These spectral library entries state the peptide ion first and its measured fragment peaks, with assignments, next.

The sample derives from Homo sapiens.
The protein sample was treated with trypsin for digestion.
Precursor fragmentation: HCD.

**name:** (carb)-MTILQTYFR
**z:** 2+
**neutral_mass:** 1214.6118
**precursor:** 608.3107
m/z (Th),INTENSITY,Annotation
827.437,100,y6
714.353,64,y5
258.090,40,b2-H2O
276.100,36,b2
586.296,31,y4
940.520,29,y7
1041.569,29,y8
175.053,26,b1
371.173,24,b3-H2O
147.058,14,a1
175.118,13,y1
389.183,13,b3
697.329,12,y5-NH3
485.248,12,y3
343.176,12,
696.342,12,y5-H2O
187.143,10,internal-TI-CO
322.187,10,y2
215.084,10,
300.173,8,
136.075,8,imm Y
1051.550,8,
233.095,7,
120.080,7,imm F
305.160,7,y2-NH3
215.138,5,internal-TI
242.149,5,internal-LQ
129.102,5,
810.414,5,y6-NH3
328.167,5,
197.128,5,internal-TI-H2O
809.434,5,y6-H2O
147.112,4,
157.133,4,
199.180,4,internal-IL-CO
361.190,4,a3
325.187,4,
468.222,4,y3-NH3
130.065,3,
205.099,3,
569.271,3,y4-NH3
160.078,3,
167.019,3,
185.128,3,
292.127,3,
792.402,3,
227.174,3,internal-IL
158.092,2,y1-NH3
248.105,2,a2
502.271,2,b4
130.086,2,
230.113,2,internal-QT
169.085,2,
268.163,2,
577.801,2,
212.102,2,internal-QT-H2O
348.674,2,y5-H2O^2
226.117,2,
267.158,2,
225.123,2,
169.133,2,
1182.552,2,
679.318,2,
405.215,2,y6-H2O^2
ID confidence: 0.99

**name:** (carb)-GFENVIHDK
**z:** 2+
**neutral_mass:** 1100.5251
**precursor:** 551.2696
m/z (Th),INTENSITY,Annotation
399.198,100,y3
120.081,93,imm F
177.102,69,
725.393,54,y6
512.282,48,y4
854.436,44,y7
253.093,36,internal-HD
262.140,32,y2
248.103,31,b2
611.351,22,y5
205.097,22,
250.180,21,
251.150,17,internal-IH
836.425,16,y7-H2O
277.118,15,internal-FE
147.113,14,y1
366.177,14,internal-IHD
249.123,14,internal-FE-CO
377.145,14,b3
837.410,13,y7-NH3
708.374,13,y6-NH3
244.093,13,internal-EN
129.102,13,y1-H2O
343.161,13,internal-ENV
381.188,13,y3-H2O
418.716,12,y7-H2O^2
533.272,11,
175.119,11,
491.188,9,b4
248.148,9,
890.527,9,
590.257,8,b5
593.303,8,
334.140,8,
214.118,8,internal-NV
203.081,8,
391.161,8,internal-FEN
130.086,8,y1-NH3
247.144,7,
271.104,7,
865.403,7,
226.082,7,internal-EN-H2O
819.398,6,
350.219,6,internal-VIH
448.182,6,
579.288,6,
464.261,6,internal-NVIH
927.561,6,
288.203,5,
501.257,5,y8^2
360.118,5,
186.124,5,internal-NV-CO
325.151,5,internal-ENV-H2O
573.227,5,b5-NH3
690.314,5,
305.161,5,
736.365,4,
363.263,4,
219.149,4,
1001.508,4,y8
465.244,4,internal-VIHD
474.161,4,b4-NH3
708.328,4,
297.155,4,
ID confidence: 0.99

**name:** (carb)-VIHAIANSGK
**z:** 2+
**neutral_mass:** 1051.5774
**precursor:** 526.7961
m/z (Th),INTENSITY,Annotation
399.216,100,y8^2
660.367,84,y7
653.304,82,
790.501,73,
589.330,49,y6
361.198,44,
797.426,43,y8
476.246,37,y5
136.076,36,
393.224,35,b3
129.102,31,y1-H2O
464.261,30,b4
395.754,30,
693.448,29,
490.240,29,
175.119,27,
147.113,27,y1
209.103,24,
291.166,24,y3
789.498,24,
143.082,24,b1
405.209,21,y4
244.166,19,
233.128,19,
287.099,19,
130.086,19,y1-NH3
204.134,18,y2
322.187,17,internal-IHA
455.758,17,y9^2
283.140,16,
120.081,16,
369.224,15,
766.387,15,
692.445,15,
251.150,14,
200.139,14,
350.219,13,
173.056,13,
344.172,12,
143.118,12,
127.050,12,
159.092,11,
577.345,11,b5
185.165,11,
507.267,10,
337.151,10,
212.103,10,
315.202,10,
261.123,9,
166.061,9,
347.227,9,
304.177,9,
352.197,8,
145.061,8,
880.431,8,
444.279,8,
223.155,8,
395.252,8,
211.144,8,
648.384,8,b6
158.092,8,
181.109,7,
594.301,7,
186.124,7,y2-H2O
ID confidence: 0.99

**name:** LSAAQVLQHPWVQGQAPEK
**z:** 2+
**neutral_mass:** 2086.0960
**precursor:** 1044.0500
m/z (Th),INTENSITY,Annotation
1139.582,100,y10
373.206,71,y3
1276.651,54,y11
948.521,46,b9
1058.588,41,
175.118,36,
629.323,29,y6
1517.781,28,y13
129.102,28,y1-H2O
856.442,24,y8
1714.887,24,b16
940.505,22,
1643.852,20,b15
227.102,14,internal-PE
444.244,13,y4
1387.658,12,y12-NH3
147.113,12,y1
1035.526,12,precursor-NH3^2
570.319,11,b6
1027.544,11,
1262.624,11,
1037.156,11,
254.149,11,b3-H2O
757.386,10,y7
994.517,9,
1441.731,9,b13-NH3
1361.593,9,
585.324,9,
1443.718,8,
1784.772,8,
343.200,8,b4
251.149,8,
1304.622,8,
721.366,8,
835.422,8,
439.227,8,
425.207,8,
173.127,7,a2
858.454,7,
883.434,7,
930.490,7,
230.111,7,internal-SAA
130.086,7,y1-NH3
201.121,6,b2
272.164,6,b3
244.164,6,a3
365.505,5,
136.075,5,
155.080,5,
258.142,5,y2-H2O
355.998,5,
305.889,5,
200.104,5,internal-AQ
213.159,4,internal-VL
232.136,4,
146.767,4,
166.061,4,
131.118,4,
120.080,4,
148.531,4,
170.139,4,
ID confidence: 0.99